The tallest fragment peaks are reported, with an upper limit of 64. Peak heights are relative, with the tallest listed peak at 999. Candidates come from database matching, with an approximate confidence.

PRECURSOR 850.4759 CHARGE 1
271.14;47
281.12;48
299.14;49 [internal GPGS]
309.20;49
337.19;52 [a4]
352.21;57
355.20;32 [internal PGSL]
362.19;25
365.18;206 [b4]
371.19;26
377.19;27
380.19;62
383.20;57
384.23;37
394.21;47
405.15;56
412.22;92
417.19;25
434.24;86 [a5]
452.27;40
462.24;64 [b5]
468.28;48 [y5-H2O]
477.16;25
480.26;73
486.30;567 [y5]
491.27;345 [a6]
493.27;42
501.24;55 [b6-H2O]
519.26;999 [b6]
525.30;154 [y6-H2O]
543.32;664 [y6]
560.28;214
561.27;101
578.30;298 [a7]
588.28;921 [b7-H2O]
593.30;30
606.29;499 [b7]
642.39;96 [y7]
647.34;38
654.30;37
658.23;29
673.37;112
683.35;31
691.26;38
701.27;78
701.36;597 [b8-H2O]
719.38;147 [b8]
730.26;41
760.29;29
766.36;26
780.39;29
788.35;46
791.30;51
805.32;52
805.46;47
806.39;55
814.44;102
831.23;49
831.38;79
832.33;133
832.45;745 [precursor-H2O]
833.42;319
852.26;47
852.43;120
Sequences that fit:
  (pyro)-QPVGPGSLL (confidence 0.99)
Mods: cyclisation to pyroglutamate on the N-terminus
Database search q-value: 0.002
Precursor neutral mass: 849.469 Da
Order taken from the database: Q1-P2

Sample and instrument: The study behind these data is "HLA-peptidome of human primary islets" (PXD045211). Material from Homo sapiens was analysed. The sample: material: pancreatic islets; clinical group: non-diabetic donor; treatment: none (untreated); extract: HLA class I-bound peptides (W6/32 immunoprecipitation). Undigested sample; no protease applied. Acquisition was done on timsTOF SCP.